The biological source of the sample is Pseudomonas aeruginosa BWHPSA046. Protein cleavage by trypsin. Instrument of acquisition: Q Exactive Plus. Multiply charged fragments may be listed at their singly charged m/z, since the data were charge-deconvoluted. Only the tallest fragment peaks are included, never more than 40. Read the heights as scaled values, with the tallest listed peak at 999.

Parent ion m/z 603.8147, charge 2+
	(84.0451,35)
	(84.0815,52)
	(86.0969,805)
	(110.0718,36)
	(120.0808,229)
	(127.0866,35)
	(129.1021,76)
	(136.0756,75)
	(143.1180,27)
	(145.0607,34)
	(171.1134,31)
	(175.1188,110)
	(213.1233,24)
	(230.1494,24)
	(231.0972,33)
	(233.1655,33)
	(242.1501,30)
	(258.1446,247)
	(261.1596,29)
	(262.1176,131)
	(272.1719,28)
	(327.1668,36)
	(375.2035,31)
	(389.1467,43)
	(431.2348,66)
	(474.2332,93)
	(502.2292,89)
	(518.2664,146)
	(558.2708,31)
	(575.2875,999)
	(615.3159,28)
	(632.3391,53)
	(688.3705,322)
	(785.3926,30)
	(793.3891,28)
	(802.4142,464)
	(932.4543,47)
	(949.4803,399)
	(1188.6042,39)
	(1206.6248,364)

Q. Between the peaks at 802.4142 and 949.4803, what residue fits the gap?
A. The residue matching the gap of 147.0661 is phenylalanine (F), residue mass 147.0684.

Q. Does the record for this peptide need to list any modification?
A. No, there is none to report.

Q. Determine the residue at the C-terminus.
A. R, arginine.

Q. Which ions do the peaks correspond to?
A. y1 +R (175.1188), y4 +GQA (431.2348), y5 +S (518.2664), y6 +G (575.2875), y7 +L (688.3705), y8 +N (802.4142), y9 +F (949.4803), b2 +SG (145.0607), b3 +I (258.1446), b6 +FNL (632.3391), y8-NH3 (785.3926), y9-NH3 (932.4543), b5-NH3 (502.2292), b6-NH3 (615.3159), a3 (230.1494), p (1206.6248), int. GI-CO (143.1180), int. GI (171.1134), int. IF-CO (233.1655), int. IF (261.1596), int. FN (262.1176), int. IFN (375.2035), imm Q-NH3 (84.0451), imm L/I (86.0969), imm F (120.0808)

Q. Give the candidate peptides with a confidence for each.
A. SGIFNLGSGQAR
Confidence in the match: 99%
Runners-up: none found